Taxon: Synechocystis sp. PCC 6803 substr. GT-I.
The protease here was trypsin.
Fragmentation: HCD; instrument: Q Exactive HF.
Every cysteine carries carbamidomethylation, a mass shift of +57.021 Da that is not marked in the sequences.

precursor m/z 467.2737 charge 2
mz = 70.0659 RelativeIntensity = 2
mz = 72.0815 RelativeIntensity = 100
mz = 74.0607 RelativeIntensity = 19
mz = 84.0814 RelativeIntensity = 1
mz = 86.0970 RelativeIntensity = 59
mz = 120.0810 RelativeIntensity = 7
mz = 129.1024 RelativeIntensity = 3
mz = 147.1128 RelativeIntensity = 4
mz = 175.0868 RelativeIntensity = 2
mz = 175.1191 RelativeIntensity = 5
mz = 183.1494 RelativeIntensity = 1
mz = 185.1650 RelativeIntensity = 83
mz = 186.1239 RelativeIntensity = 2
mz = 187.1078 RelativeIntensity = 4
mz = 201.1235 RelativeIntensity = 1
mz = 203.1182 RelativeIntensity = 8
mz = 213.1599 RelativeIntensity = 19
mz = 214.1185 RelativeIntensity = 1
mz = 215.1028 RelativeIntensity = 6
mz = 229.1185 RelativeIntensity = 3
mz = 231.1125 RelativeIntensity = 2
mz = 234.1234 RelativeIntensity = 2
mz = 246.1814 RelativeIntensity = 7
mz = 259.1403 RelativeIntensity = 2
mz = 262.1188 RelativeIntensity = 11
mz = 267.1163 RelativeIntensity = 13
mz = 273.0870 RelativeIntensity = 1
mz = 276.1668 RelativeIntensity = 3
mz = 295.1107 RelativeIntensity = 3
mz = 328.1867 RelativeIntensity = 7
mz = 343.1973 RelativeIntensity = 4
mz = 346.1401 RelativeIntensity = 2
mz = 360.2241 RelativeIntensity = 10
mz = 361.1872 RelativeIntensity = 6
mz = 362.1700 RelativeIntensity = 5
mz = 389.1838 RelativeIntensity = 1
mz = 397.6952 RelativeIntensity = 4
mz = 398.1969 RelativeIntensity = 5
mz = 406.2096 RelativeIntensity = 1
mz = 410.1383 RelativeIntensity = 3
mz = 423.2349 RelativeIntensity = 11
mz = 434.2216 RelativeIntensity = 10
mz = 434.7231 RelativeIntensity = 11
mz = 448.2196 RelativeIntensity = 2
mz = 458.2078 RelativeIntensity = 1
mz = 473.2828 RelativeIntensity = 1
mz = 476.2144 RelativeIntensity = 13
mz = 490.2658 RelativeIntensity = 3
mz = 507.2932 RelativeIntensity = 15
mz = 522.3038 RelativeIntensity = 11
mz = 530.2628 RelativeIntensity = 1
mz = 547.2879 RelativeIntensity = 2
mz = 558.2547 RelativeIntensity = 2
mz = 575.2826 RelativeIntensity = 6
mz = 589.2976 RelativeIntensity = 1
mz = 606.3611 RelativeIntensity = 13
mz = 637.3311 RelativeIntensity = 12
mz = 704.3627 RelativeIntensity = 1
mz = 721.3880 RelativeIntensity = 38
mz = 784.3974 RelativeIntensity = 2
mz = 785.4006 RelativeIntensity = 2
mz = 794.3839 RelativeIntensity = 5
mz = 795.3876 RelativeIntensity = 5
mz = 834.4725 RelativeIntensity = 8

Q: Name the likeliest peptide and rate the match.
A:
1) VLDVFNVK, 0.99

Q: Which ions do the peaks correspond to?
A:
72.08	imm. V
84.08	imm. K-NH3
86.10	imm. L/I
120.08	imm. F
129.10	y1-H2O
147.11	y1
185.17	a2
186.12	int NV-CO
187.11	int DV-CO
201.12	int LD-CO
213.16	b2
214.12	int NV
215.10	int DV
229.12	int LD
234.12	int FN-CO
246.18	y2
262.12	int FN
328.19	b3
343.20	y3-NH3
360.22	y3
361.19	int VFN
362.17	int DVF
476.21	int DVFN
490.27	y4-NH3
507.29	y4
606.36	y5
704.36	y6-NH3
721.39	y6
834.47	y7
Looks chimeric with: M(ox)FDVFTR, 2+, precursor 466.22. Ions: y1 175.12, y2 276.17, b2 295.11, b3 410.14, y3 423.23, y4 522.30, y5 637.33, y6 784.40